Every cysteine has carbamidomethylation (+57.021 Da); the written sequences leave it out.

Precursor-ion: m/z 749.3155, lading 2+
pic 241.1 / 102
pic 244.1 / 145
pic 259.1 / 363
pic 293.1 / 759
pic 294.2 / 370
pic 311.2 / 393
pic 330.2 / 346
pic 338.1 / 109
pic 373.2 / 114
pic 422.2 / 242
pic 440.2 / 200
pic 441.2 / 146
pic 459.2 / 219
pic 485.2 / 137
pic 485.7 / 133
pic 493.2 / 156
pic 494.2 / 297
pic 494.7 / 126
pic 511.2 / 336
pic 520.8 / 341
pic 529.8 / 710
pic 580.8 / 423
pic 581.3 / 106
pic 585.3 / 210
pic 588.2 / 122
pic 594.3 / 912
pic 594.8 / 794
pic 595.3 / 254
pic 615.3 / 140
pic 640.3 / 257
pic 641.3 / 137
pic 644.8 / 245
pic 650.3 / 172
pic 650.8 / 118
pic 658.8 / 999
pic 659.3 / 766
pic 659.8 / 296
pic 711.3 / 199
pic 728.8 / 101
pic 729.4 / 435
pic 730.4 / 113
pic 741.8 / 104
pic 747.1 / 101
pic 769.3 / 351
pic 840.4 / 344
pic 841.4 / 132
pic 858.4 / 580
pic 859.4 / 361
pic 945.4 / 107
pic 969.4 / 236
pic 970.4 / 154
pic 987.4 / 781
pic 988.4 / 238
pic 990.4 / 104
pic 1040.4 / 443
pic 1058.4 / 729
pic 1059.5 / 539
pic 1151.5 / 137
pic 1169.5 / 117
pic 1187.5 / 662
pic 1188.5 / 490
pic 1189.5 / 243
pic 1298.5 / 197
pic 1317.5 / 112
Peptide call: ENEKDLEEAEEY
Conf.: 99%
Modifications: none; Chemical formula: C62H92N14O29; Monoisotopic mass: 1496.6155 Da; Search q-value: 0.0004; Neutral mass: 1496.616 Da
Matched peaks:
b2: 244.1
y2-H2O: 293.1
y2: 311.2
b3: 373.2
y3-H2O: 422.2
y3: 440.2
y4-H2O: 493.2
b8++ or y4-NH3: 494.2
y4: 511.2
b9++: 529.8
a5: 588.2
b10++: 594.3
y5: 640.3
y5 13C: 641.3
b11++: 658.8
b6-H2O: 711.3
b6: 729.4
b6 13C: 730.4
y6: 769.3
b7-H2O: 840.4
b7: 858.4
b7 13C: 859.4
b8-H2O: 969.4
b8: 987.4
b8 13C: 988.4
b9-H2O: 1040.4
b9: 1058.4
b9 13C: 1059.5
b10-H2O: 1169.5
b10: 1187.5
b10 13C: 1188.5
b11-H2O: 1298.5

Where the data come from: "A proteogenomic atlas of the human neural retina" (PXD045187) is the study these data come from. Biological source: Homo sapiens. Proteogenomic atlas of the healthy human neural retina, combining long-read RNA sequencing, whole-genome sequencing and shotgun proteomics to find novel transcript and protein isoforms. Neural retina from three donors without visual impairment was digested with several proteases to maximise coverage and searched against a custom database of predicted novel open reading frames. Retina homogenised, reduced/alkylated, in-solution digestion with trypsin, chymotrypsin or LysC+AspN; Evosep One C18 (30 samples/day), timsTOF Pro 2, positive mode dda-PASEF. Recorded for this sample: material: neural retina; clinical group: healthy (no visual impairment). The digestion used chymotrypsin. Instrument = timsTOF Pro 2. Fragments were measured at unit resolution, so match them within 0.5 m/z.